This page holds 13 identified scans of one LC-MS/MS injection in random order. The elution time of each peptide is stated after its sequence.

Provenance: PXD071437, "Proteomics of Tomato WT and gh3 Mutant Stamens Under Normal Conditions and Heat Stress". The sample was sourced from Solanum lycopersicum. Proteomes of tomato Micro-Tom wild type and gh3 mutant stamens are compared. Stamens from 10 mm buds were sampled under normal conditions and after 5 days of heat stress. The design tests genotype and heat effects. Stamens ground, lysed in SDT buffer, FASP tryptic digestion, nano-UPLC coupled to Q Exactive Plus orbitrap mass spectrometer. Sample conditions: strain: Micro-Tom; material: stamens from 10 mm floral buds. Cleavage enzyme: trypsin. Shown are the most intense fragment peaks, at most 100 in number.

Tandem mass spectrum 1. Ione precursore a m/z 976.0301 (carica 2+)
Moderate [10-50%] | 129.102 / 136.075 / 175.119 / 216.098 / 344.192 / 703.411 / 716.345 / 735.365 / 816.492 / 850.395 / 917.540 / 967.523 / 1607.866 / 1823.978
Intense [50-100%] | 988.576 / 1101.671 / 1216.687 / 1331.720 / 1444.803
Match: KSQYLDDIATLTGGTVIR
Probability: 0.99
Fragment annotation: 136.075 (imm. Y) | 175.119 (y1) | 216.098 (internal-SQ) | 344.192 (b3) | 703.411 (y7) | 735.365 (b6) | 816.492 (y8) | 850.395 (b7) | 917.540 (y9) | 967.523 (precursor-NH3(2+)) | 988.576 (y10) | 1101.671 (y11) | 1216.687 (y12) | 1331.720 (y13) | 1444.803 (y14) | 1607.866 (y15)
RT (min): 80.5

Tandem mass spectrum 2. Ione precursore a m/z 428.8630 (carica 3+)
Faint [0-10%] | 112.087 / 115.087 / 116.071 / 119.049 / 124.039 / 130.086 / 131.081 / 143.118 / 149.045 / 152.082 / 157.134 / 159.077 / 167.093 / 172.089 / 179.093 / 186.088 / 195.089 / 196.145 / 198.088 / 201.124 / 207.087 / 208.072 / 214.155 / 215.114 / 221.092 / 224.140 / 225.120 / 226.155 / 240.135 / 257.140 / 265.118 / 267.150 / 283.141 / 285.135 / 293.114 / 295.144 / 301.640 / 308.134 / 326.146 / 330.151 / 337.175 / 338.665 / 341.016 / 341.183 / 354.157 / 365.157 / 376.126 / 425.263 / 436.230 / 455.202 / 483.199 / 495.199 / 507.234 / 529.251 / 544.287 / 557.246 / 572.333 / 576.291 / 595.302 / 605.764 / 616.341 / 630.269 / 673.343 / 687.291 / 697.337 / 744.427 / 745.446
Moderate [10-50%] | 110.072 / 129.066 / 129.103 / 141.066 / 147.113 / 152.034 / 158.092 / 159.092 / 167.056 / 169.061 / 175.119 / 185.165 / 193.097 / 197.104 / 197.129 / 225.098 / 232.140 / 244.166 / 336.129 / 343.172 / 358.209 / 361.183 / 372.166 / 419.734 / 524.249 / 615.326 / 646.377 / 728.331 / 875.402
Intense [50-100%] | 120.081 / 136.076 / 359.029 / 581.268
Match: GQSHFFGYEGR
Probability: 0.99
Fragment annotation: 110.072 (imm. H) | 112.087 (imm. R-NH3) | 120.081 (imm. F) | 136.076 (imm. Y) | 158.092 (a2) | 169.061 (b2-NH3) | 172.089 (y3-H2O(2+)) | 175.119 (y1) | 186.088 (b2) | 193.097 (internal-GY-CO) | 197.104 (internal-SH-CO) | 207.087 (internal-SH-H2O) | 215.114 (y2-NH3) | 221.092 (internal-GY) | 225.098 (internal-SH) | 232.140 (y2) | 257.140 (internal-HF-CO) | 265.118 (internal-YE-CO) | 267.150 (internal-FF-CO) | 285.135 (internal-HF) | 293.114 (internal-YE) | 295.144 (internal-FF) | 343.172 (y3-H2O) | 361.183 (y3) | 372.166 (b7-H2O(2+)) | 524.249 (y4) | 529.251 (a5) | 557.246 (b5) | 581.268 (y5) | 605.764 (y10-NH3(2+)) | 687.291 (b6-NH3) | 728.331 (y6) | 875.402 (y7)
RT (min): 45.3

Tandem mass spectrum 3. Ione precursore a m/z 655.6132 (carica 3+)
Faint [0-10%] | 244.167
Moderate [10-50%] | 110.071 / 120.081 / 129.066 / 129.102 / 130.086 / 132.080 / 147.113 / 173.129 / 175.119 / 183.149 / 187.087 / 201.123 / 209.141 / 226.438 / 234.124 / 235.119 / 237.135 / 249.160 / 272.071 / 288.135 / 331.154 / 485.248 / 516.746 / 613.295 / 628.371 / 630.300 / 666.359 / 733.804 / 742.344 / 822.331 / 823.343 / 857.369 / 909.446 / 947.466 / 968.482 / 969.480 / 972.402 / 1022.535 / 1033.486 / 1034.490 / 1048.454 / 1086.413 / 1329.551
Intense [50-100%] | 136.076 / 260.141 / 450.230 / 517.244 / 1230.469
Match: TWNPHVEEDDEYSTSR
Probability: 0.99
Fragment annotation: 110.071 (imm. H) | 136.076 (imm. Y) | 175.119 (y1) | 209.141 (internal-HV-CO) | 235.119 (internal-PH) | 237.135 (internal-HV) | 260.141 (a2) | 288.135 (b2) | 450.230 (y4) | 613.295 (y5) | 733.804 (y12(2+)) | 742.344 (y6) | 857.369 (y7) | 972.402 (y8) | 1230.469 (y10) | 1329.551 (y11)
RT (min): 44.9

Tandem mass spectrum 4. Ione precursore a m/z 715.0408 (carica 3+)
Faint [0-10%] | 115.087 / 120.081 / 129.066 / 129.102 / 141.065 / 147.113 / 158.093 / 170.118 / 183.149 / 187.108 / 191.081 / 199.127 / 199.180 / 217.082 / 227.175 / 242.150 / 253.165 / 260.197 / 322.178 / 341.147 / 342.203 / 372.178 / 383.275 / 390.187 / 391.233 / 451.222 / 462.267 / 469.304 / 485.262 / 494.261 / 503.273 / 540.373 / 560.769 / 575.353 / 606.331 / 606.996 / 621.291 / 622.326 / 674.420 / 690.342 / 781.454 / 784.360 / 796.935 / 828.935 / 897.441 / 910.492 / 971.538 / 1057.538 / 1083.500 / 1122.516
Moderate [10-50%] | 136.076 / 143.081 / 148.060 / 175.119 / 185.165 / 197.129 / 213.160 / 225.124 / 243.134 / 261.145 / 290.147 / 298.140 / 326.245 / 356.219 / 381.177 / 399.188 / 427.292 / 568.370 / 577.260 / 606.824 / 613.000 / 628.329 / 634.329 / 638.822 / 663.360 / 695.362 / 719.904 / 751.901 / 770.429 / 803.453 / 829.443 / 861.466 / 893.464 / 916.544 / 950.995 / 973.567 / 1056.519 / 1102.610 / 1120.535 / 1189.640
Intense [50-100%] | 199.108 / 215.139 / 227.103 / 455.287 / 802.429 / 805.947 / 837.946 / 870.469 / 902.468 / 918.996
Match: ELPEATILRPSVM(ox)IGTEDR
Probability: 0.99
Fragment annotation: 158.093 (y1-NH3) | 175.119 (y1) | 215.139 (a2) | 225.124 (b2-H2O) | 243.134 (b2) | 290.147 (y2) | 298.140 (internal-PEA) | 322.178 (b3-H2O) | 383.275 (internal-ILR) | 399.188 (internal-PEAT) | 451.222 (b4-H2O) | 560.769 (y10(2+)) | 577.260 (y5) | 606.824 (y11-CH4SO(2+)) | 634.329 (y17(3+)) | 638.822 (y11(2+)) | 663.360 (y12-CH4SO(2+)) | 690.342 (y6) | 695.362 (y12(2+)) | 719.904 (y13-CH4SO(2+)) | 751.901 (y13(2+)) | 770.429 (y14-CH4SO(2+)) | 802.429 (y14(2+)) | 805.947 (y15-CH4SO(2+)) | 828.935 (y15-H2O(2+)) | 837.946 (y15(2+)) | 870.469 (y16-CH4SO(2+)) | 893.464 (y16-H2O(2+)) | 902.468 (y16(2+)) | 918.996 (y17-CH4SO(2+)) | 950.995 (y17(2+)) | 1120.535 (y10)
Probable co-eluting peptide: AAVSEGIEVISLSR, 2+, precursor 715.90. Ions: 143.081 (b2) | 242.150 (b3) | 462.267 (y4) | 575.353 (y5) | 628.329 (b7) | 674.420 (y6) | 916.544 (y8) | 973.567 (y9) | 1102.610 (y10) | 1189.640 (y11)
RT (min): 71.5

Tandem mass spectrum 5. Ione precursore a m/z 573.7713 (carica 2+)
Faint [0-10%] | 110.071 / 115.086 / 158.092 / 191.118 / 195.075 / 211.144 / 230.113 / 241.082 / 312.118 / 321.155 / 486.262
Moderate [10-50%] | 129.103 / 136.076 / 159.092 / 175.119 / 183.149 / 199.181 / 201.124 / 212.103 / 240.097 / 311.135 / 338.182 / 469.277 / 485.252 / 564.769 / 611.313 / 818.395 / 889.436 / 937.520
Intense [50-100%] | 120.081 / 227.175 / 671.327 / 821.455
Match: QEAFWFYR
Probability: 0.99
Fragment annotation: 120.081 (imm. F) | 136.076 (imm. Y) | 158.092 (y1-NH3) | 159.092 (imm. W) | 175.119 (y1) | 230.113 (a2) | 240.097 (b2-H2O) | 241.082 (b2-NH3) | 311.135 (b3-H2O) | 312.118 (b3-NH3) | 321.155 (y2-NH3) | 338.182 (y2) | 485.252 (y3) | 564.769 (precursor-H2O(2+)) | 671.327 (y4) | 818.395 (y5) | 889.436 (y6)
RT (min): 79.0

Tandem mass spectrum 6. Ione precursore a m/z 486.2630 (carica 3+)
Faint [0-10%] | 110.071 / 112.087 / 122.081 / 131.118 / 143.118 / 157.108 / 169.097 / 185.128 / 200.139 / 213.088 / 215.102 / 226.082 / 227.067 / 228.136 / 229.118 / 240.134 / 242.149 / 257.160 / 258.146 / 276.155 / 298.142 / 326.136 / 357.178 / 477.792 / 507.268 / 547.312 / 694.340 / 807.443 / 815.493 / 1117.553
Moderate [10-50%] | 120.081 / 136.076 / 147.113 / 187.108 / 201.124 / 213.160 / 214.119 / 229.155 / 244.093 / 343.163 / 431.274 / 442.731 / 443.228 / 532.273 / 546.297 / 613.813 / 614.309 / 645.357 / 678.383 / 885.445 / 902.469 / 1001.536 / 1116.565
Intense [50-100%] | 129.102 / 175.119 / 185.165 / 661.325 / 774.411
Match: VLQDVQLDDQKR
Probability: 0.99
Fragment annotation: 112.087 (imm. R-NH3) | 157.108 (y1-H2O) | 175.119 (y1) | 185.165 (a2) | 187.108 (internal-DV-CO) | 200.139 (internal-VQ-CO) | 201.124 (internal-LD-CO) | 213.160 (b2) | 215.102 (internal-DV) | 228.136 (internal-VQ) | 229.118 (internal-LD) | 242.149 (internal-LQ) | 244.093 (internal-QD) | 257.160 (internal-QK) | 343.163 (internal-QDV) | 357.178 (internal-LQD) | 431.274 (y3) | 442.731 (y7-H2O(2+)) | 443.228 (y7-NH3(2+)) | 546.297 (y4) | 613.813 (y10-H2O(2+)) | 661.325 (y5) | 774.411 (y6) | 885.445 (y7-NH3) | 902.469 (y7) | 1001.536 (y8) | 1116.565 (y9)
RT (min): 40.0

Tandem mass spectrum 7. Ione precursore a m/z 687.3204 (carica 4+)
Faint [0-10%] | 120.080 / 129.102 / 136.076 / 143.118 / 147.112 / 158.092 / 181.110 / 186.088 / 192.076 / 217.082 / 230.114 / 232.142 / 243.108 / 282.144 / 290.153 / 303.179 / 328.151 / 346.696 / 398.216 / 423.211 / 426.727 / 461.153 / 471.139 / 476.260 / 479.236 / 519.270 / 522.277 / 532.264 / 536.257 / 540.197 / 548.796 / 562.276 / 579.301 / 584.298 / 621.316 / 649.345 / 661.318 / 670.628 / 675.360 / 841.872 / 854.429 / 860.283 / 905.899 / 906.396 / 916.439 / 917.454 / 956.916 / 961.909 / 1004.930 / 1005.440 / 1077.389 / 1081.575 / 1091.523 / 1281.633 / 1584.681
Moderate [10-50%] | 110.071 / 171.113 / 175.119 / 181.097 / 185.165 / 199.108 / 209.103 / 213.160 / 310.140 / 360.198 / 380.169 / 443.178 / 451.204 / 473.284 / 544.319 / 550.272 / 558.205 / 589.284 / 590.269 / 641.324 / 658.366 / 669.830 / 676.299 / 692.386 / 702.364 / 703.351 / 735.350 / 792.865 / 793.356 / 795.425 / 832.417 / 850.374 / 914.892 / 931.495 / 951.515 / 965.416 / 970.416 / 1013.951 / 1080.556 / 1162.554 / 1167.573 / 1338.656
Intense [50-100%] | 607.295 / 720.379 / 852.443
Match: AHGNAVGLPTEDDMGNSEVGHNALGAGR
Probability: 0.99
Fragment annotation: 110.071 (imm. H) | 143.118 (internal-AV-CO) | 158.092 (y1-NH3) | 171.113 (internal-AV) | 175.119 (y1) | 181.097 (internal-PT-H2O) | 181.110 (a2) | 186.088 (internal-NA) | 199.108 (internal-PT) | 209.103 (b2) | 217.082 (internal-SE) | 232.142 (y2) | 243.108 (internal-GNA) | 303.179 (y3) | 310.140 (internal-PTE-H2O) | 328.151 (internal-PTE) | 360.198 (y4) | 380.169 (b4) | 398.216 (y8(2+)) | 423.211 (a5) | 426.727 (y9(2+)) | 443.178 (internal-PTED) | 451.204 (b5) | 461.153 (internal-TEDD) | 473.284 (y5) | 476.260 (y10(2+)) | 522.277 (a6) | 532.264 (b6-H2O) | 544.319 (y6) | 550.272 (b6) | 558.205 (internal-PTEDD) | 579.301 (a7) | 584.298 (y12(2+)) | 589.284 (b7-H2O) | 590.269 (b7-NH3) | 607.295 (b7) | 641.324 (y13(2+)) | 658.366 (y7) | 661.318 (y14-NH3(2+)) | 669.830 (y14(2+)) | 676.299 (y20(3+)) | 692.386 (a8) | 702.364 (b8-H2O) | 703.351 (b8-NH3) | 720.379 (b8) | 735.350 (y15(2+)) | 792.865 (y16(2+)) | 795.425 (y8) | 841.872 (y17-NH3(2+)) | 850.374 (y17(2+)) | 852.443 (y9) | 905.899 (y18-H2O(2+)) | 906.396 (y18-NH3(2+)) | 914.892 (y18(2+)) | 951.515 (y10) | 956.916 (y19-NH3(2+)) | 965.416 (y19(2+)) | 1004.930 (y20-H2O(2+)) | 1005.440 (y20-NH3(2+)) | 1013.951 (y20(2+)) | 1080.556 (y11) | 1162.554 (b12) | 1167.573 (y12) | 1281.633 (y13) | 1338.656 (y14)
RT (min): 54.2

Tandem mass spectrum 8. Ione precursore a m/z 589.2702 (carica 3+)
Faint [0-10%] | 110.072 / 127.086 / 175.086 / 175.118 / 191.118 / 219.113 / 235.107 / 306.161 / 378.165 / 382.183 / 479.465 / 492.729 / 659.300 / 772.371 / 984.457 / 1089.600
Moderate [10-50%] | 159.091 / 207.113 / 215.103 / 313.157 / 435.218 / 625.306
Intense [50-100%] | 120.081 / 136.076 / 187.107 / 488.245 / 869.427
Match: DVYAFWDPFHPSER
Probability: 0.99
Fragment annotation: 110.072 (imm. H) | 120.081 (imm. F) | 136.076 (imm. Y) | 159.091 (imm. W) | 175.118 (y1) | 187.107 (a2) | 191.118 (internal-AF-CO) | 207.113 (internal-YA-CO) | 215.103 (b2) | 219.113 (internal-AF) | 235.107 (internal-YA) | 313.157 (y5(2+)) | 378.165 (b3) | 435.218 (y7(2+)) | 488.245 (y4) | 492.729 (y8(2+)) | 625.306 (y5) | 659.300 (y10(2+)) | 772.371 (y6) | 869.427 (y7) | 984.457 (y8)
RT (min): 92.1

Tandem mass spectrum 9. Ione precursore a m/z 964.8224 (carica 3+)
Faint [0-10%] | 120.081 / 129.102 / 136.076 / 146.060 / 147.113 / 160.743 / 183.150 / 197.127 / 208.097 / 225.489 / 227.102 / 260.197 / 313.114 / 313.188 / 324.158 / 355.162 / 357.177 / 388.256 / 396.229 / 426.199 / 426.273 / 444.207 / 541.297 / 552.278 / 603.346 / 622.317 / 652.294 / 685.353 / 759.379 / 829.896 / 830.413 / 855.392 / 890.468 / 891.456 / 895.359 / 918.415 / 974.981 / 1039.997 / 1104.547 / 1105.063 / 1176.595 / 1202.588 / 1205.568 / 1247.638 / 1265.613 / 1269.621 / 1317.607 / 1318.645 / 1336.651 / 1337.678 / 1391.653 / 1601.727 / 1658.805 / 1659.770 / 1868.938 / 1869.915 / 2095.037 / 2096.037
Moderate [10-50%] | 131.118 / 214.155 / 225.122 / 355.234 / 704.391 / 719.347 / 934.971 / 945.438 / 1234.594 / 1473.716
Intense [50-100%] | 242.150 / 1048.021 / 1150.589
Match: LQIADGSIPEPLGGAHADPYWTSQQIK
Probability: 0.99
Fragment annotation: 129.102 (y1-H2O) | 136.076 (imm. Y) | 147.113 (y1) | 214.155 (a2) | 225.122 (b2-NH3) | 227.102 (internal-PE) | 242.150 (b2) | 260.197 (y2) | 313.188 (internal-QIA) | 324.158 (internal-PEP) | 355.234 (b3) | 357.177 (internal-IADG) | 388.256 (y3) | 426.273 (b4) | 541.297 (b5) | 603.346 (y5) | 685.353 (b7) | 704.391 (y6) | 829.896 (y15(2+)) | 890.468 (y7) | 934.971 (y17(2+)) | 1048.021 (y19(2+)) | 1104.547 (y20(2+)) | 1150.589 (y9) | 1176.595 (y22(2+)) | 1265.613 (y10) | 1269.621 (y24(2+)) | 1318.645 (y11-H2O) | 1336.651 (y11) | 1473.716 (y12) | 1658.805 (y15) | 1868.938 (y17) | 2095.037 (y19) | 2096.037 (y19 isotope)
RT (min): 79.9

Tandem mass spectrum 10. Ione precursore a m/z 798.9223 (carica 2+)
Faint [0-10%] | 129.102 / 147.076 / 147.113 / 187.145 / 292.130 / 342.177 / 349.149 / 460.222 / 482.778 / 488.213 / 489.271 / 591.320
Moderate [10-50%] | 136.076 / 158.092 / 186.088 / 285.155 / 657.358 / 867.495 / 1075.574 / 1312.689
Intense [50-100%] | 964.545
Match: NAVGYQPPLPADQVK
Probability: 0.99
Fragment annotation: 129.102 (y1-H2O) | 136.076 (imm. Y) | 147.113 (y1) | 158.092 (a2) | 186.088 (b2) | 285.155 (b3) | 292.130 (internal-YQ) | 342.177 (b4) | 349.149 (internal-GYQ) | 482.778 (y9(2+)) | 488.213 (b5-NH3) | 489.271 (y4) | 657.358 (y6) | 867.495 (y8) | 964.545 (y9) | 1075.574 (y10-NH3) | 1312.689 (y12)
RT (min): 55.3

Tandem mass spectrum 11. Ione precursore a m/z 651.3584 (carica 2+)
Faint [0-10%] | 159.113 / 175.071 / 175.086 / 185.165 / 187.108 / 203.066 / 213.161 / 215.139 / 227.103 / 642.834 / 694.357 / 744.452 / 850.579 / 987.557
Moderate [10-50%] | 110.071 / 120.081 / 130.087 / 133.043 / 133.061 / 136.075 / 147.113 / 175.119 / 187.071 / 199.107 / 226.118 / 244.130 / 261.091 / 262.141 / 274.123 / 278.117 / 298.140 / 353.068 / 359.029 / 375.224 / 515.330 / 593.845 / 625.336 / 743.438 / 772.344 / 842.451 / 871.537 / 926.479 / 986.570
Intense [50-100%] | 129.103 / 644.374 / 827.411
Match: DSLDKVEQLVR
Probability: 0.99
Fragment annotation: 175.071 (a2) | 175.119 (y1) | 203.066 (b2) | 298.140 (b3-H2O) | 515.330 (y4) | 593.845 (y10(2+)) | 644.374 (y5) | 743.438 (y6) | 871.537 (y7) | 986.570 (y8)
RT (min): 62.4

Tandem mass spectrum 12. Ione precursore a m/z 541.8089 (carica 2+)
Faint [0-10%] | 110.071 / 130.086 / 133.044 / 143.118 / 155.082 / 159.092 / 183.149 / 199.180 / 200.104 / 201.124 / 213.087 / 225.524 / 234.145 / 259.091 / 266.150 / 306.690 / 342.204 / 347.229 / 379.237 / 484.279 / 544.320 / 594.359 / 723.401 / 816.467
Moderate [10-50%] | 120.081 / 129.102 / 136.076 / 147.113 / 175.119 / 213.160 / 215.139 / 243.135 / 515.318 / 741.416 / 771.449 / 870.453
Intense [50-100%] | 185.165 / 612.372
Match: VLEEPPALSK
Probability: 0.99
Fragment annotation: 129.102 (y1-H2O) | 130.086 (y1-NH3) | 147.113 (y1) | 185.165 (a2) | 201.124 (internal-LS) | 213.160 (b2) | 215.139 (internal-LE-CO) | 234.145 (y2) | 243.135 (internal-LE) | 259.091 (internal-EE) | 266.150 (internal-PPA) | 306.690 (y6(2+)) | 342.204 (b3) | 347.229 (y3) | 379.237 (internal-PPAL) | 515.318 (y5) | 594.359 (y6-H2O) | 612.372 (y6) | 723.401 (y7-H2O) | 741.416 (y7) | 870.453 (y8)
RT (min): 48.4

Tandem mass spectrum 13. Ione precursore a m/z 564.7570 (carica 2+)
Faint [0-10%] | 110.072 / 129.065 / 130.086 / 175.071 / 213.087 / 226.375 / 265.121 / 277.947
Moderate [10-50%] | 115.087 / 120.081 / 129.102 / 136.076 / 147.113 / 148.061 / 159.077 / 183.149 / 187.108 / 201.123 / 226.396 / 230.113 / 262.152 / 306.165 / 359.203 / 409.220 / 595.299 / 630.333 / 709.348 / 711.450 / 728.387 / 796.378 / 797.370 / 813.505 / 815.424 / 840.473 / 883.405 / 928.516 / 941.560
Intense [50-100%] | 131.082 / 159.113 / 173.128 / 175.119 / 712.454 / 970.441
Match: SASSSNWFSR
Probability: 0.99
Fragment annotation: 120.081 (imm. F) | 131.082 (a2) | 159.077 (b2) | 175.071 (internal-SS) | 175.119 (y1) | 262.152 (y2) | 409.220 (y3) | 595.299 (y4) | 709.348 (y5) | 796.378 (y6) | 883.405 (y7) | 970.441 (y8)
RT (min): 51.3